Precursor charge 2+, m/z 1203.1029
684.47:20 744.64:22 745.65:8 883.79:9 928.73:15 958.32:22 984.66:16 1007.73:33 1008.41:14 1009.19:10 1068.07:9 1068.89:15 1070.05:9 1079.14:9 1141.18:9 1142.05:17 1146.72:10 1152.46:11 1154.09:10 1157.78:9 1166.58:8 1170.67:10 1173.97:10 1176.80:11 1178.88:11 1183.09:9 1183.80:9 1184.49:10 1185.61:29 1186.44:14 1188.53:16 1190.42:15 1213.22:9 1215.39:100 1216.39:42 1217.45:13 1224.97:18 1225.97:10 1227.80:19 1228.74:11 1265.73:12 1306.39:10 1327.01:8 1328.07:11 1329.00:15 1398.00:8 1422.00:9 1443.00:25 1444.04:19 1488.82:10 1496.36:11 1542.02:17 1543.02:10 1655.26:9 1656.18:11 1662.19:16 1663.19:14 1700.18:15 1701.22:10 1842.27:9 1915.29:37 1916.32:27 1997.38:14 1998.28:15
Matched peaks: y20 (1915.29) | y21 2+ (1007.73) | y20 isotope (1916.32) | y20 2+ (958.32) | y8 (744.64) | b16 (1662.19) | y10 (928.73) | b16 isotope (1663.19) | b12 (1265.73) | y14 (1327.01) | y15 (1398.00) | y8 isotope (745.65)
Putative peptide: MPYVPGFESAGEVIAIGPGVTDAK 90%
Matched intensity: 22%
Bond coverage: 7 of 23
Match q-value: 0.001
Order not shown by the fragments: M1-Y3, P5-S9, G11-E12, V13-I14, A15-I16, G17-K24

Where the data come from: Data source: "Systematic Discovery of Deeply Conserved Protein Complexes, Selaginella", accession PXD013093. Material from Selaginella moellendorffii was analysed. Recorded for this sample: run type: fraction series; material: green tissue; extract: native protein extract, size exclusion chromatography; fraction: SEC fraction 20. The protease used was trypsin. Mass spectrometer used: Orbitrap Fusion Lumos. Fragment masses are of low resolution, good to about 0.5 m/z.